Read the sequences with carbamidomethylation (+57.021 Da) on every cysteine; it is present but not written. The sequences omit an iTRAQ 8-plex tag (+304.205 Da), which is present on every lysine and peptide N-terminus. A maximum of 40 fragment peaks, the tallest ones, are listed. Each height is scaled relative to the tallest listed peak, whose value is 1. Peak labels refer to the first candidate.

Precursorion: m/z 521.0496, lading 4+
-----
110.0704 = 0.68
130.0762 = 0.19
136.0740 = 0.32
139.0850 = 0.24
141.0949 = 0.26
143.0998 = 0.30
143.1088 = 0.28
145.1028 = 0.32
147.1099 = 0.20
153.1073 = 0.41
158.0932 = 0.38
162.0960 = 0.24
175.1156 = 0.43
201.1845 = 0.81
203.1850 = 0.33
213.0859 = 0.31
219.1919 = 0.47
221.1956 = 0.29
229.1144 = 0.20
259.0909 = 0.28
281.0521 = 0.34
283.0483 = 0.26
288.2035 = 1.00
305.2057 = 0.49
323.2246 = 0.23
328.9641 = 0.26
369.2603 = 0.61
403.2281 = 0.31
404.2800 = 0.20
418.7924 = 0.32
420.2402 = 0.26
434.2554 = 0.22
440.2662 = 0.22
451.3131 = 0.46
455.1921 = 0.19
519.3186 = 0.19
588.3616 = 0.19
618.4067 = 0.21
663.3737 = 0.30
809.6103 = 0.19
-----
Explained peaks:
* 288.2035 = y2
* 369.2603 = b1++
* 175.1156 = y1
* 158.0932 = y1-NH3
* 418.7924 = b2++
* 403.2281 = y3
* 663.3737 = y5
Match: KVPDNQQFLDLR
Confidence: 99%
Modifications: only the fixed ones
Monoisotopic mass: 2080.1890 Da
Precursor mass error: -9.5 ppm
Share of listed intensity explained: 25%
Protein: Tr-type G domain-containing protein (GTPBP2, A0ABI7ZE38)
Location: 163-174
Organism: Felis catus
Observed mass: 2080.169 Da

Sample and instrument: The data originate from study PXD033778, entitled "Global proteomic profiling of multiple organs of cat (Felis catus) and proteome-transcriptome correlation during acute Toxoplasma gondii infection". Material from Felis catus was analysed. Digest: trypsin. Instrument: TripleTOF 5600.